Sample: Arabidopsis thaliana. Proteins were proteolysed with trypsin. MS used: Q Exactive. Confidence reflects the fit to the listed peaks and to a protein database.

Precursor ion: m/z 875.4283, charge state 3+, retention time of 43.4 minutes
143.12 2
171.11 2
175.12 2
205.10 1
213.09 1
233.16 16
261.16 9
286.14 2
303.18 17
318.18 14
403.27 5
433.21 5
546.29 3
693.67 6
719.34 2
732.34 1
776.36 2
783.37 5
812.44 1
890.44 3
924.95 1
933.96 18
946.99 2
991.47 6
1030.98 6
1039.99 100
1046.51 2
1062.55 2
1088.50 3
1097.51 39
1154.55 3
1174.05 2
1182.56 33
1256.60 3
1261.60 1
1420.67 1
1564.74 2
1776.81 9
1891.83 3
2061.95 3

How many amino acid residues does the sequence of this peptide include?
Peptide length = 22 residues.

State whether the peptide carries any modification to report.
Negative.

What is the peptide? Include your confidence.
LFGIDPDSTIQYVENRPFNDQR
Confidence: very high

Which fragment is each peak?
1039.99 = y17^2 | 1097.51 = y18^2 | 1182.56 = y20^2 | 933.96 = y15^2 | 303.18 = y2 | 233.16 = a2 | 318.18 = b3 | 261.16 = b2 | 1030.98 = y17-H2O^2 | 991.47 = y16^2 | 433.21 = int FGID | 783.37 = y12^2 | 1088.50 = y18-H2O^2 | 890.44 = y14^2 | 2061.95 = y17-NH3 | 546.29 = b5 | 1256.60 = y10-H2O | 143.12 = int GI-CO | 776.36 = y6 | 1046.51 = y8 | 286.14 = int GID | 1174.05 = y20-NH3^2 | 719.34 = y11^2 | 175.12 = y1 | 171.11 = int GI | 213.09 = int DP | 205.10 = int FG

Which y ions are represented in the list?
y1, y2, y6, y8, y11, y12, y14, y15, y16, y17, y18 and y20.

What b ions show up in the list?
b2, b3 and b5.